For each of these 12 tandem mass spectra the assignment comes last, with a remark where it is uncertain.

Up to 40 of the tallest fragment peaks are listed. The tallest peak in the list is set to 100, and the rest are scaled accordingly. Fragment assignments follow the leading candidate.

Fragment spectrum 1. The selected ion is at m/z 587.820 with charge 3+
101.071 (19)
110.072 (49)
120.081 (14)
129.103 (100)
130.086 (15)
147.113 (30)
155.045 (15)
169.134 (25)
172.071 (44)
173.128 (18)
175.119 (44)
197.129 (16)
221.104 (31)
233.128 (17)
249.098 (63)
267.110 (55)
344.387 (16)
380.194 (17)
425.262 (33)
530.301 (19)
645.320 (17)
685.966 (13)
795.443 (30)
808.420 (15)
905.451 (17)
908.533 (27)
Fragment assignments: no assignments
Match: unidentified

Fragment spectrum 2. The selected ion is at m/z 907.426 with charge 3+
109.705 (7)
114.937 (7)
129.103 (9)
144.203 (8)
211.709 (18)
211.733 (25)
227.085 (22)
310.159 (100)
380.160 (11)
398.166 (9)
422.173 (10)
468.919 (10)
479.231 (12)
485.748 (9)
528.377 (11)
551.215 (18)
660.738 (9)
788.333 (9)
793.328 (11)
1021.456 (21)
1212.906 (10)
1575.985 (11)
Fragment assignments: 310.159 [y5++] | 793.328 [y14-NH3++]
Match: KPLNVEHNWHGC(cam)DAVTGWESIDR
Assignment confidence: about even, 55%
Also possible: anything else [about even, 45%]

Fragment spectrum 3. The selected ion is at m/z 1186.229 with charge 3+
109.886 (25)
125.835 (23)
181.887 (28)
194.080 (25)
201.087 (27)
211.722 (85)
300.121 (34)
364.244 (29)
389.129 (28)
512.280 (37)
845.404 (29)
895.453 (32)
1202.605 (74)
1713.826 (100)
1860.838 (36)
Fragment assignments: 845.404 [y7+] | 1202.605 [y10+ +PLF] | 1713.826 [y15+] | 512.280 [b5+] | 300.121 [internal PDS]
Match: AAQQLTEEDWAEVATTVPDSPDPLFGENIQER
Assignment confidence: about even, 60%
Also possible: anything else [about even, 40%]

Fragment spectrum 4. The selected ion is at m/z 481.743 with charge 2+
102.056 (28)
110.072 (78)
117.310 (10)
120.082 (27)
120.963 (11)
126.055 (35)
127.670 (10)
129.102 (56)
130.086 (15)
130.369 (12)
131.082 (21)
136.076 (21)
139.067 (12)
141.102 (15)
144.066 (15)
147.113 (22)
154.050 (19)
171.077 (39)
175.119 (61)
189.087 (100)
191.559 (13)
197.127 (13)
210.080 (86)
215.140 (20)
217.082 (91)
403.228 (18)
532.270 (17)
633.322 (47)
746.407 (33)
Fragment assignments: 175.119 [y1+ +R] | 403.228 [y3+ +ID] | 532.270 [y4+ +E] | 633.322 [y5+ +T] | 746.407 [y6+ +L] | 217.082 [b2+ +SE] | 189.087 [a2+] | 102.056 [immonium E]
Match: SELTEIDR
Assignment confidence: highly likely, 90%

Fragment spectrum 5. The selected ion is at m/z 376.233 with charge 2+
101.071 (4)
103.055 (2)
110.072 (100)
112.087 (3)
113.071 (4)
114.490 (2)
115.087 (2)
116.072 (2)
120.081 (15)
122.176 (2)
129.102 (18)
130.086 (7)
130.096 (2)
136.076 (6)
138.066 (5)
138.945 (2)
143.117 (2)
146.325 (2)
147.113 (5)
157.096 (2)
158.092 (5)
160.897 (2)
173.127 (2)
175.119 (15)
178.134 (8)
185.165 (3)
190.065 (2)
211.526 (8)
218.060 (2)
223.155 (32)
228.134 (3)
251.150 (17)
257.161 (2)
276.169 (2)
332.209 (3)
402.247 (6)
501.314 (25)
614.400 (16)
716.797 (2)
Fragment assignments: 175.119 [y1+ +R] | 402.247 [y4+ +AGV] | 501.314 [y5+ +V] | 614.400 [y6+ +L] | 251.150 [b2+ +HL] | 158.092 [y1-NH3+] | 257.161 [y2-NH3+] | 332.209 [b3-H2O+] | 223.155 [a2+] | 129.102 [internal GV-CO] | 157.096 [internal GV] | 228.134 [internal VAG] | 110.072 [immonium H] | 112.087 [immonium R-NH3]
Match: HLVAGVR
Assignment confidence: more likely than not, 80%
Also possible: anything else [less likely, 20%]

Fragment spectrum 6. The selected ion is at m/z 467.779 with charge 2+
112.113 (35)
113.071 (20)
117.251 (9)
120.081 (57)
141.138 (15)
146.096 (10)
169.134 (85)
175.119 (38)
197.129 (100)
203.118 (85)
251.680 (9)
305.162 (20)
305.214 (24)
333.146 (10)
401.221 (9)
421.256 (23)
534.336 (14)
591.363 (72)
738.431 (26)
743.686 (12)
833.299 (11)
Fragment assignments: no assignments
Match: unassigned

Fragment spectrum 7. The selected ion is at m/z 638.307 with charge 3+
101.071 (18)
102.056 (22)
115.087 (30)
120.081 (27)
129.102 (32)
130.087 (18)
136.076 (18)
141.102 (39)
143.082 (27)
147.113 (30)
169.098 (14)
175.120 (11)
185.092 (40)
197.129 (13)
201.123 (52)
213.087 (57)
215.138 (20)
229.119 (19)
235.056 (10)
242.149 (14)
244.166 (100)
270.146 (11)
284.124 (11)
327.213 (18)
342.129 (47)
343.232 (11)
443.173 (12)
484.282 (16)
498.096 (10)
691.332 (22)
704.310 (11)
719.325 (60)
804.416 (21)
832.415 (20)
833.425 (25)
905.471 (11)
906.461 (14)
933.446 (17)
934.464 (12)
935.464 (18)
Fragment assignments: no assignments
Match: unassigned

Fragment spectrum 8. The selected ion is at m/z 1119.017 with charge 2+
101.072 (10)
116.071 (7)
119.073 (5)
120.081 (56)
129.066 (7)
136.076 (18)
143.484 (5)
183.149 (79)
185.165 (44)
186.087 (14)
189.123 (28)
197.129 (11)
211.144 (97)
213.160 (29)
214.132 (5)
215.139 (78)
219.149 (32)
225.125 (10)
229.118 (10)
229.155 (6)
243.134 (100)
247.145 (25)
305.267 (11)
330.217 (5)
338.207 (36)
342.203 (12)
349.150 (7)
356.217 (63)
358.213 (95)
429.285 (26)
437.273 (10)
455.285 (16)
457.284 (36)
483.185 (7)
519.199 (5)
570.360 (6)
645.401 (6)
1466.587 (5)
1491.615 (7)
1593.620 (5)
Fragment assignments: no assignments
Match: not identified

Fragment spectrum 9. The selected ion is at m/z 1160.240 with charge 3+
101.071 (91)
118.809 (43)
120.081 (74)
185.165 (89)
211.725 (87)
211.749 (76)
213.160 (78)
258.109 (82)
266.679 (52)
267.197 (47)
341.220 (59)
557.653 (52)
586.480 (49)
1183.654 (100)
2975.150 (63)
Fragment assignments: 1183.654 [y11+] | 213.160 [b2+ +IV] | 341.220 [b3+ +Q] | 185.165 [a2+] | 258.109 [internal AEG] | 101.071 [immonium Q] | 120.081 [immonium F]
Match: IVQEFVEAEGTNEAM(ox)QEFINPLADIGDKVQK
Assignment confidence: about even, 60%
Also possible: anything else [about even, 40%]

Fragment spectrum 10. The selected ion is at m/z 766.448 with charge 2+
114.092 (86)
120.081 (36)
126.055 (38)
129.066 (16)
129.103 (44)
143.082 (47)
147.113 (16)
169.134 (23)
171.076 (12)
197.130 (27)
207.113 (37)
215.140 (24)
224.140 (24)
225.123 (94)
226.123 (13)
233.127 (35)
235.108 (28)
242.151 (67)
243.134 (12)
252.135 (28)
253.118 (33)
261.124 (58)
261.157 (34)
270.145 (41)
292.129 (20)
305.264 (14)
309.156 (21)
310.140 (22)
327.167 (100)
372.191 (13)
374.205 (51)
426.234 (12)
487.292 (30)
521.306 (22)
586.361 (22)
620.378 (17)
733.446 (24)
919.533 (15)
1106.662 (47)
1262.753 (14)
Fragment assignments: no assignments
Match: no reliable match

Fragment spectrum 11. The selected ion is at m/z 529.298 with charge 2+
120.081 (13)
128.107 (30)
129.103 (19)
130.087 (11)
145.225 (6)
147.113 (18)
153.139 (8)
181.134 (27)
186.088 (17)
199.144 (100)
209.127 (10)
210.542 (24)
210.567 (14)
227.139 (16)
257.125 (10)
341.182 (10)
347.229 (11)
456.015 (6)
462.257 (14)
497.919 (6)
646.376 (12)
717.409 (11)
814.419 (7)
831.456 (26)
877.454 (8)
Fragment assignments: no assignments
Match: none found

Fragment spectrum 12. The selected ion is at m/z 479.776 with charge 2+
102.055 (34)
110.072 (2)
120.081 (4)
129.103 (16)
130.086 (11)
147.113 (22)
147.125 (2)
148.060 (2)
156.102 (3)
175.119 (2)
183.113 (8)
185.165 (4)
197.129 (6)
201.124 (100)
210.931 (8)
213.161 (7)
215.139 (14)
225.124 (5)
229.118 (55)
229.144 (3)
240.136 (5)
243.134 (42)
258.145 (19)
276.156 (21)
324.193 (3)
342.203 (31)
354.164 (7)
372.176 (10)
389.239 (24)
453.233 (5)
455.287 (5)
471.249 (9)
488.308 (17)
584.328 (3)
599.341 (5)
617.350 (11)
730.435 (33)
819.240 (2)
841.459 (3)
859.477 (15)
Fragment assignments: 617.350 [y5+] | 730.435 [y6+ +L] | 229.118 [b2+ +DL] | 342.203 [b3+ +L] | 455.287 [b4+ +I] | 584.328 [b5+ +E] | 599.341 [y5-H2O+] | 324.193 [b3-H2O+] | 201.124 [a2+] | 215.139 [internal IE-CO] | 225.124 [internal IE-H2O] | 243.134 [internal IE] | 102.055 [immonium E]
Match: DLLIELKD
Assignment confidence: about even, 60%
Also possible: anything else [about even, 40%]

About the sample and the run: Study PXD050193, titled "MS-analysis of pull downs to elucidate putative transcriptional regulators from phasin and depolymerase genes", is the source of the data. The sample was prepared from Cupriavidus necator H16. Proteolysis was carried out with trypsin. The spectra were recorded on Q Exactive HF. Fragment m/z values are singly charged equivalents where a charge could be assigned, and as recorded otherwise.